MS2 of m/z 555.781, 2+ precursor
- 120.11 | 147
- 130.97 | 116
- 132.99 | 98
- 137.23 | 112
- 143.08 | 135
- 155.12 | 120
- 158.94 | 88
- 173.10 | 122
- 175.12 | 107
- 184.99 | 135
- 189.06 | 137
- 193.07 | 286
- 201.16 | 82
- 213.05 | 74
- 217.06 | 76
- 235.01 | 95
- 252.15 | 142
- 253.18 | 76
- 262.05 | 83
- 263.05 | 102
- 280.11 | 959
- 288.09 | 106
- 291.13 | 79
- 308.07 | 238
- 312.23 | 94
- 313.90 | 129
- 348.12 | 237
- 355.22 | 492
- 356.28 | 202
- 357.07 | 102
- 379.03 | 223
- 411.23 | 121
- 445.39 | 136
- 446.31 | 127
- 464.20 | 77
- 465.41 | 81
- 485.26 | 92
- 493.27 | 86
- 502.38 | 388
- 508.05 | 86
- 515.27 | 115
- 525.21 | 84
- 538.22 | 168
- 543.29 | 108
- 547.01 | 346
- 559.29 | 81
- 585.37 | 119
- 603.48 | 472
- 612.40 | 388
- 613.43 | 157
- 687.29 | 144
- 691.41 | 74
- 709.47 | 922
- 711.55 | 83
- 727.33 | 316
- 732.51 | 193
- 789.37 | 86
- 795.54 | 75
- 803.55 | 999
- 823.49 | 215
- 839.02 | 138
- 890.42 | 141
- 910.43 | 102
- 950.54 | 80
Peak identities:
y1 +K[Label:13C(6)15N(2)]: 155.12
y4 +PNK[Label:13C(6)15N(2)]: 502.38
y5 +T: 603.48
y6 +E: 732.51
y7 +A: 803.55
y8 +F: 950.54
b2 +C[Carbamidomethyl]F: 308.07
a2: 280.11
precursor-H2O^2+: 547.01
imm F: 120.11
Hits:
1. C[Carbamidomethyl]FAETPNK[Label:13C(6)15N(2)]K[Label:13C(6)15N(2)] (prob. 0.99)
Intensity explained: 33%; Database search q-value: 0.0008; From protein: 116 kDa U5 small nuclear ribonucleoprotein component (EFTUD2, Q15029); Position in protein: 674-682; Observed mass: 1109.547 Da; Stretches of unproven order: P6-K8

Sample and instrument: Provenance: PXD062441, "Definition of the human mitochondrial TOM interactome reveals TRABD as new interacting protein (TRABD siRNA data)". This one is from Homo sapiens. Conditions of this sample: strain: HEK293 Flp-In T-REx; material: whole cell lysate; medium: SILAC DMEM high glucose with 10% dialyzed FBS; time: 72 h after siRNA transfection; silac mix: TRABD siRNA versus non-targeting siRNA. The proteins underwent trypsin digestion. Acquired on Orbitrap Ascend with HCD. Low-resolution MS/MS; allow 0.5 m/z on fragment masses.